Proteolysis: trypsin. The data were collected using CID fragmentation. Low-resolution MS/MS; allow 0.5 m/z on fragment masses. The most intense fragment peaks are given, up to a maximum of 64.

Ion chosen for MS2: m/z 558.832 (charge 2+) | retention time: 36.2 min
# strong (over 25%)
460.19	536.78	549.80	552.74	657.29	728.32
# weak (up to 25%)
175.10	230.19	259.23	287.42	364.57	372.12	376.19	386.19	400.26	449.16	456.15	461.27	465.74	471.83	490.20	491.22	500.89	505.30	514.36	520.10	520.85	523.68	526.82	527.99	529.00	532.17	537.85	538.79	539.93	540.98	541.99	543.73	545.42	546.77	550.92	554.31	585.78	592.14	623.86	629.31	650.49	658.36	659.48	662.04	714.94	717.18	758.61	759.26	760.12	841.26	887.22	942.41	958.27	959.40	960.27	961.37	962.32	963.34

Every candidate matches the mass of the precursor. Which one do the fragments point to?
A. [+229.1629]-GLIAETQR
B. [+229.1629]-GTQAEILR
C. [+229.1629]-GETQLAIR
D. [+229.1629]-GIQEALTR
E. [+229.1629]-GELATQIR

Best fit: D
b and y ions matched in the spectrum: 5 for A, 3 for B, 5 for C, 11 for D and 5 for E.

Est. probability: 99%
Ions assigned: 175.10 -> y1+, 259.23 -> a1+, 400.26 -> b2+, 460.19 -> y4+, 461.27 -> y4+ isotope, 549.80 -> p-H2O++, 629.31 -> a4+, 657.29 -> b4+, 658.36 -> b4+ isotope, 717.18 -> y6+, 728.32 -> b5+, 841.26 -> b6+, 942.41 -> b7+